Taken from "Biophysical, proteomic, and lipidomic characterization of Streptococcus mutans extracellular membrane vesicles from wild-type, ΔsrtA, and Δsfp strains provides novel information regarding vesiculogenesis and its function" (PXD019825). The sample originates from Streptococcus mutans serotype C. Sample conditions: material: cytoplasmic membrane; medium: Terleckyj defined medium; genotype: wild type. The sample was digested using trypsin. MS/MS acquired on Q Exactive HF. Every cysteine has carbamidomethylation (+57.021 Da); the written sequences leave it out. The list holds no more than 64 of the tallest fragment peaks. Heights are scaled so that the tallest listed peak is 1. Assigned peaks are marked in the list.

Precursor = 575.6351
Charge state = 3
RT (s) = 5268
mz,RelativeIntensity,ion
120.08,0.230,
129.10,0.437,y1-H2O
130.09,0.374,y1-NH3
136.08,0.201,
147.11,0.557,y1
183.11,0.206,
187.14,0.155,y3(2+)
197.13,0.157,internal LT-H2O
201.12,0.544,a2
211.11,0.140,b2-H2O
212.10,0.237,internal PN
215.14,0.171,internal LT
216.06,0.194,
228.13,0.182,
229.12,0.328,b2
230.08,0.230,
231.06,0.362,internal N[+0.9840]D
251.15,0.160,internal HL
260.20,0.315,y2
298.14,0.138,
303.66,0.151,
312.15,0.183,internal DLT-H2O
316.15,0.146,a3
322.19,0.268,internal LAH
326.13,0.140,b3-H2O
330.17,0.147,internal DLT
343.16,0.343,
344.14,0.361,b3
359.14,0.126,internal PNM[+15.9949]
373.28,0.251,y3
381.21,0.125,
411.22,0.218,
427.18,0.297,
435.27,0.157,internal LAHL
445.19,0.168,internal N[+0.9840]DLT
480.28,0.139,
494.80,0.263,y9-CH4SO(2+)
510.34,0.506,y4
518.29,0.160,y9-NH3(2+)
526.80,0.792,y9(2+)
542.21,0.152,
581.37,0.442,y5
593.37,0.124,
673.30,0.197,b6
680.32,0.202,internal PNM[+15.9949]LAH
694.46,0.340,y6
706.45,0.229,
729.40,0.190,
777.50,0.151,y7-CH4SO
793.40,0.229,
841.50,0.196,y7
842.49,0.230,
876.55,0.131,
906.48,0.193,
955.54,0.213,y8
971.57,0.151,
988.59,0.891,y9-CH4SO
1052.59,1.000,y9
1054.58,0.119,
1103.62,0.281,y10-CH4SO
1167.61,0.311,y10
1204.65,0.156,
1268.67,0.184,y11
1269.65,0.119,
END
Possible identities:
- IN[+0.9840]DLTDPNM[+15.9949]LAHLLK (prob. 0.65)